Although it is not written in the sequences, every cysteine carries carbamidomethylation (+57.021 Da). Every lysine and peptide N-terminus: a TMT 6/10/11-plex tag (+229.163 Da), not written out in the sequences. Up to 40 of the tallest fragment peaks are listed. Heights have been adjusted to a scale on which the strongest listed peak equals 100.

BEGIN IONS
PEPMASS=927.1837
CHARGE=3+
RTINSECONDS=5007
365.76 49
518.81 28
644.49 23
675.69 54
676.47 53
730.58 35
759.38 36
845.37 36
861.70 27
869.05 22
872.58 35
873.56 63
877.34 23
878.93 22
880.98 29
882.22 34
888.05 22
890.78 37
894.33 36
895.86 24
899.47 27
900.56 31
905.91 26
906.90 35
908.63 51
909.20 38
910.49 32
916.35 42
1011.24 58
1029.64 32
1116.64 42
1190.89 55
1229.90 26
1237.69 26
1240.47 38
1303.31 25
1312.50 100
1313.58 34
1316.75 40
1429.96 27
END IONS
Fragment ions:
- y4+, 730.58
- y4++, 365.76
- y5+ +D, 845.37
- y6+ +A, 916.35
- y7+ +L, 1029.64
- y8+ +S, 1116.64
- y9+ +L, 1229.90
- y10+ +S, 1316.75
- y11+ +L, 1429.96
- y14++ +SNL, 872.58
- y16++ +NY, 1011.24
- y19++ +MLD, 1190.89
- y20++ +V, 1240.47
- b4+, 644.49
- b5+ +D, 759.38
- b6+ +N, 873.56
- b7++ +Y, 518.81
- b9+ +SN, 1237.69
- b10++ +L, 675.69
- b20++, 1303.31
- y6-NH3+, 899.47
Peptide matches: {"AVMLDNYSNLLSLSLADTKPR": "99%"}
Mods: only the fixed ones
Molecular formula: C117[13C]8H209N29[15N]2O37S
Explained intensity: 54%
Bond coverage: 16 of 20
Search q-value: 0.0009
Observed mass: 2778.529 Da
Residues the ladder does not order: M3-L4, S8-N9, T18-P20

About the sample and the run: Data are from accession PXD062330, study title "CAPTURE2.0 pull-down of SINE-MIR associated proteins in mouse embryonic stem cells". The analysed material came from Mus musculus. Sample details: strain: embryonic stem cells; material: cells; extract: CAPTURE2.0 biotin pull-down (biotinylated dCas9 with MIR-targeting sgRNAs). Proteins were digested with trypsin. Run on Orbitrap Eclipse, fragmented with CID. MS2 resolution: low (0.5 m/z tolerance).